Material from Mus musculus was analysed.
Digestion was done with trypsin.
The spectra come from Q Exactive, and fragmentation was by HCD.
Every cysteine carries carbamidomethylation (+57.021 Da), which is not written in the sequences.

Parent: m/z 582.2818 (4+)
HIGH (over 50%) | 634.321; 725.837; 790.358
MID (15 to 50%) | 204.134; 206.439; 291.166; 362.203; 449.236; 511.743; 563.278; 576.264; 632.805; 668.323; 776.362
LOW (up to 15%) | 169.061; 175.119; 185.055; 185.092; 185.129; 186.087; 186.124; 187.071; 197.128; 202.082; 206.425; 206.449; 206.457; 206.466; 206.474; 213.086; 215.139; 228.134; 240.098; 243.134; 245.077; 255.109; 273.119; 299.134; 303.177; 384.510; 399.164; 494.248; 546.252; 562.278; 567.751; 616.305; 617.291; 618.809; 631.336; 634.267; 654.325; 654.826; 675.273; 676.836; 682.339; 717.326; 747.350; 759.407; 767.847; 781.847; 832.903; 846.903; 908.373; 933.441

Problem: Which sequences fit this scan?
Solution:
1) RHAEQERDELADEIANSASGK - 0.99

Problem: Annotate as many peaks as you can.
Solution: 725.837 (b12++) | 790.358 (b13++) | 634.321 (y7) | 563.278 (y6) | 291.166 (y3) | 576.264 (b9++) | 449.236 (y5) | 632.805 (b10++) | 668.323 (b11++) | 511.743 (b8++) | 204.134 (y2) | 362.203 (y4) | 617.291 (y7-NH3) | 255.109 (int. ANS-H2O) | 245.077 (int. DE) | 546.252 (y6-NH3) | 781.847 (b13-NH3++) | 215.139 (int. EL-CO) | 186.087 (int. AN) | 273.119 (int. ANS) | 494.248 (b4) | 717.326 (b12-NH3++) | 202.082 (int. NS) | 243.134 (int. EL) | 616.305 (y7-H2O) | 185.129 (int. LA) | 187.071 (int. AD) | 567.751 (b9-NH3++) | 846.903 (b14++) | 384.510 (b9+++) | 186.124 (y2-H2O)